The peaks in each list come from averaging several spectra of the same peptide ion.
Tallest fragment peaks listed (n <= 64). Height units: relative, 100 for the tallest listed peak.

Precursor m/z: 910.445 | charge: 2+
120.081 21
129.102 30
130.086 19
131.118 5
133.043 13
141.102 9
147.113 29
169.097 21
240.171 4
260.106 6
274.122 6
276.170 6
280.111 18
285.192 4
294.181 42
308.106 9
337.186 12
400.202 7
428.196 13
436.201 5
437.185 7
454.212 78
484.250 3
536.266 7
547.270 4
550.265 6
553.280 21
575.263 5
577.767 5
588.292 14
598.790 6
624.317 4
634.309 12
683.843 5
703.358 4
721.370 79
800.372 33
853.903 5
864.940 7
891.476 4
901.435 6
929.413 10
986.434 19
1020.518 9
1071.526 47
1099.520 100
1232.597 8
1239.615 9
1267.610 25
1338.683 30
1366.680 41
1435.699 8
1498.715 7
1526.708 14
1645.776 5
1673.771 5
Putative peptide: IC[+57.0215]TGRPDEGIPAVC[+57.0215]FK (very strong)
Stretches of unproven order: T3-R5, P6-D7
Peak assignments:
120.081 21 imm. F
129.102 30 y_1-H2O
130.086 19 y_1-NH3
131.118 5 ?
133.043 13 imm. C(cam)
141.102 9 int. PA-CO
147.113 29 y_1
169.097 21 int. PA
240.171 4 ?
260.106 6 int. VC[+57.0215]
274.122 6 b_2
276.170 6 y_2-H2O
280.111 18 int. C[+57.0215]F-CO
285.192 4 ?
294.181 42 y_2
308.106 9 int. C[+57.0215]F
337.186 12 ?
400.202 7 ?
428.196 13 int. PAVC[+57.0215]
436.201 5 y_3-H2O
437.185 7 y_3-NH3
454.212 78 y_3
484.250 3 ?
536.266 7 ?
547.270 4 ?
550.265 6 b_10 2+
553.280 21 y_4
575.263 5 int. PAVC[+57.0215]F
577.767 5 ?
588.292 14 b_5
598.790 6 b_11 2+
624.317 4 y_5
634.309 12 b_12 2+
683.843 5 b_13 2+
703.358 4 ?
721.370 79 y_6
800.372 33 b_7
853.903 5 y_15 2+
864.940 7 ?
891.476 4 y_8
901.435 6 precursor-H2O 2+
929.413 10 b_8
986.434 19 b_9
1020.518 9 y_9
1071.526 47 a_10
1099.520 100 b_10
1232.597 8 y_11
1239.615 9 a_12
1267.610 25 b_12
1338.683 30 a_13
1366.680 41 b_13
1435.699 8 ?
1498.715 7 a_14
1526.708 14 b_14
1645.776 5 a_15
1673.771 5 b_15

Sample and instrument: The analysed material came from Escherichia coli. Fragmentation | HCD.